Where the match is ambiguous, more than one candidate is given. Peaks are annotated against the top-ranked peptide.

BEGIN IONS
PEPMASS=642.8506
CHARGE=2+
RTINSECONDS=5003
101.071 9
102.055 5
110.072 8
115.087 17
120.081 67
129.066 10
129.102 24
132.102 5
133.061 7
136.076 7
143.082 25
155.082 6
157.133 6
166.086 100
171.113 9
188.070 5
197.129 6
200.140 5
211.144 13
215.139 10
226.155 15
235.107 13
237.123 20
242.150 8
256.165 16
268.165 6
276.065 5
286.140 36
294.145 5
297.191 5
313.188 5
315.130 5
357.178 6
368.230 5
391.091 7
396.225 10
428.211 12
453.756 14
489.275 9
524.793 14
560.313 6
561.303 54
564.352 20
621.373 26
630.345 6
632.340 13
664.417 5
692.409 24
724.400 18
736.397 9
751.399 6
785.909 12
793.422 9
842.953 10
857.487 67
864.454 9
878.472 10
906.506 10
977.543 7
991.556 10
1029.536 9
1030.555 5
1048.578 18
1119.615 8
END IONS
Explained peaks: 166.086 = y1+ +F, 237.123 = y2+ +A, 294.145 = y3+ +G, 561.303 = y6+ +PGL, 632.340 = y7+ +A, 857.487 = y9+ +PK, 1029.536 = y11+ +GD, 143.082 = b2+ +AA, 256.165 = b3+ +L, 313.188 = b4+ +G, 428.211 = b5+ +D, 724.400 = b8+ +PKA, 878.472 = b10+ +PG, 991.556 = b11+ +L, 1048.578 = b12+ +G, 524.793 = b12++, 1119.615 = b13+ +A, 560.313 = b13++, 115.087 = a2+, 101.071 = int. GA-CO, 129.066 = int. GA, 155.082 = int. PG, 171.113 = int. LG, 200.140 = int. KA, 226.155 = int. PK, 242.150 = int. ALG, 268.165 = int. PGL, 286.140 = int. LGD, 297.191 = int. PKA, 357.178 = int. ALGD, 396.225 = int. PGLGA, 564.352 = int. PKAPGL, 120.081 = imm F
Best hit: AALGDPKAPGLGAF
P(correct): 0.99
Next best: n/a
Molecular formula: C59H93N15O17 | Calculated monoisotopic mass: 1283.6874 Da | Precursor mass error: -0.6 ppm | Backbone bonds with an ion: 10 of 13 | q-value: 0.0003 | Protein: DNA-dependent protein kinase catalytic subunit (PRKDC, P78527) | Species: Homo sapiens | Measured neutral mass: 1283.687 Da

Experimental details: Species sampled: Homo sapiens. The sample: material: prefrontal cortex, sarkosyl-insoluble filament extract; clinical group: FTLD-TDP type C; extract: sarkosyl-insoluble, chymotrypsin digest; fraction: 3. The enzyme used for digestion was chymotrypsin. Instrument: Q Exactive Plus, HCD.